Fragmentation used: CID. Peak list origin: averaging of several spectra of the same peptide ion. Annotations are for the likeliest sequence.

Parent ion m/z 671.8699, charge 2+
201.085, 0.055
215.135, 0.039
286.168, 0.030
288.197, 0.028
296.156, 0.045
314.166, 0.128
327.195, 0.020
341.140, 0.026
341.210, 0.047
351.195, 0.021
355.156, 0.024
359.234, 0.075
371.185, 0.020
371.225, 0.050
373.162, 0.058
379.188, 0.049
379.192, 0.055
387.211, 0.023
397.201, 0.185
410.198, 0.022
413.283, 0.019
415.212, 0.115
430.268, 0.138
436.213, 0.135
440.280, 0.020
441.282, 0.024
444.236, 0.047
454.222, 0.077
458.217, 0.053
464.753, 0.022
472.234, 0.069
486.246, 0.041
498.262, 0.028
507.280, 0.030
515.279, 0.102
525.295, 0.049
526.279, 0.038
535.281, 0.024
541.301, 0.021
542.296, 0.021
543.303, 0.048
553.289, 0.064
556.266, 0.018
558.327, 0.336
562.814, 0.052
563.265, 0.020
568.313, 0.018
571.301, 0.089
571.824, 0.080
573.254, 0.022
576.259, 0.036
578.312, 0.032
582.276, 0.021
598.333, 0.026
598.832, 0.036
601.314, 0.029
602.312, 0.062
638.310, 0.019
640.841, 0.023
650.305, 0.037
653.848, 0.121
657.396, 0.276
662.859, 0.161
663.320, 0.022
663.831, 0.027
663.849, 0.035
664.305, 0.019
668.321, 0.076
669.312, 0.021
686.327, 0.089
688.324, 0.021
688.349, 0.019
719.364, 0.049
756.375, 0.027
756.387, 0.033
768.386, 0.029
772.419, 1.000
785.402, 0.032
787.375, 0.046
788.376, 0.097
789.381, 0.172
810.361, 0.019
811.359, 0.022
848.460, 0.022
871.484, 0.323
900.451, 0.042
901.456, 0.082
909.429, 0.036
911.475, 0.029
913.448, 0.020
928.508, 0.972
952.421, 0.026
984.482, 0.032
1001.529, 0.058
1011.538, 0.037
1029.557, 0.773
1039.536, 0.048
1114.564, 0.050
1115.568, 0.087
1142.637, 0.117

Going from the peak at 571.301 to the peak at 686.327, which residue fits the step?
The spacing of 115.026 matches aspartate (D), whose residue mass is 115.027.

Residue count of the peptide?
The peptide has 13 residues.

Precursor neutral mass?
1341.725 Da, calculated as (m/z − 1.00728) × 2.

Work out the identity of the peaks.
b2+ = 201.085, LT internal = 215.135, a3+ = 286.168, y2+ = 288.197, b3-H2O+ = 296.156, b3+ = 314.166, y3+ = 359.234, GVDV internal = 371.185, LTGV internal = 371.225, TGVD internal = 373.162, b4-H2O+ = 397.201, b4+ = 415.212, y4+ = 430.268, a5+ = 444.236, b5-H2O+ = 454.222, y9++ = 464.753, b5+ = 472.234, y10++ = 515.279, y5-NH3+ = 541.301, a6+ = 543.303, b6-H2O+ = 553.289, y5+ = 558.327, y11-H2O++ = 562.814, b6+ = 571.301, y11++ = 571.824, y12-H2O++ = 598.333, y12-NH3++ = 598.832, y6+ = 657.396, precursor-H2O++ = 662.859, b7-H2O+ = 668.321, b7+ = 686.327, y7+ = 772.419, b8+ = 785.402, y8+ = 871.484, y9-NH3+ = 911.475, b9+ = 913.448, y9+ = 928.508, b10+ = 984.482, y10-H2O+ = 1011.538, y10+ = 1029.557, y11+ = 1142.637

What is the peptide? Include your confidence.
  EALTGVDVQAALR (confidence 0.99)

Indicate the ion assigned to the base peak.
m/z 772.419: y7+, the last 7 residues (DVQAALR), charge 1+.

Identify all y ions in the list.
y2, y3, y4, y5, y6, y7, y8, y9, y10 and y11.